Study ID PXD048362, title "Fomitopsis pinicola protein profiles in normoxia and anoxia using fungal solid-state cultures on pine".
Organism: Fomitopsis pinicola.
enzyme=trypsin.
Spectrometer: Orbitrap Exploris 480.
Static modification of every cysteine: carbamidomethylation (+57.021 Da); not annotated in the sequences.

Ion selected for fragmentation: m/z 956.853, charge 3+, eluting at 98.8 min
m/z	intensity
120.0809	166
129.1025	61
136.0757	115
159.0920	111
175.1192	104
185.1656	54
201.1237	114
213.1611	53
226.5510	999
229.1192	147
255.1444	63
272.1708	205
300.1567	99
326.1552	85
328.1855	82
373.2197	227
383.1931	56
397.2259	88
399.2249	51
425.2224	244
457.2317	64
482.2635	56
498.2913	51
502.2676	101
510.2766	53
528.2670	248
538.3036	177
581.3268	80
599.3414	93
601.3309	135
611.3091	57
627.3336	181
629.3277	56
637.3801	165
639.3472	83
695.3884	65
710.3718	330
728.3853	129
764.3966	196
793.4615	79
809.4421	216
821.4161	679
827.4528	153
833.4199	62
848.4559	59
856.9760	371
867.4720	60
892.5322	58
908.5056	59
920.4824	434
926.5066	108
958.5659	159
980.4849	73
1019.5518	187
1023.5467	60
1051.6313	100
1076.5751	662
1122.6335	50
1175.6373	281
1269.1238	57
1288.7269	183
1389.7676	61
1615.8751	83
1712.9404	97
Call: EVVEAVTVVETPPMVIVGVVGYVETPR
ID confidence: almost certain
Lower-ranked matches: n/a
Chemical formula: C130H214N30O40S | Calculated mass: 2867.5354 Da | Matched intensity: 70% | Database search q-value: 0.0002 | Measured neutral mass: 2867.537 Da
Ions assigned: 136.0757 [Y immonium]; 175.1192 [y1]; 185.1656 [int VI-CO]; 201.1237 [a2]; 213.1611 [int VI]; 229.1192 [b2]; 255.1444 [y2-NH3]; 272.1708 [y2]; 300.1567 [int VEA]; 326.1552 [int PPM]; 328.1855 [b3]; 373.2197 [y3]; 399.2249 [int VVEA]; 425.2224 [int PPMV]; 457.2317 [b4]; 502.2676 [y4]; 510.2766 [y9(2+)]; 528.2670 [b5]; 538.3036 [int PPMVI]; 599.3414 [a6]; 601.3309 [y5]; 627.3336 [b6]; 710.3718 [b7-H2O]; 728.3853 [b7]; 764.3966 [y6]; 809.4421 [b8-H2O]; 821.4161 [y7]; 827.4528 [b8]; 848.4559 [y16-NH3(2+)]; 856.9760 [y16(2+)]; 908.5056 [b9-H2O]; 920.4824 [y8]; 926.5066 [b9]; 1019.5518 [y9]; 1076.5751 [y10]; 1175.6373 [y11]; 1288.7269 [y12]; 1615.8751 [y15]; 1712.9404 [y16]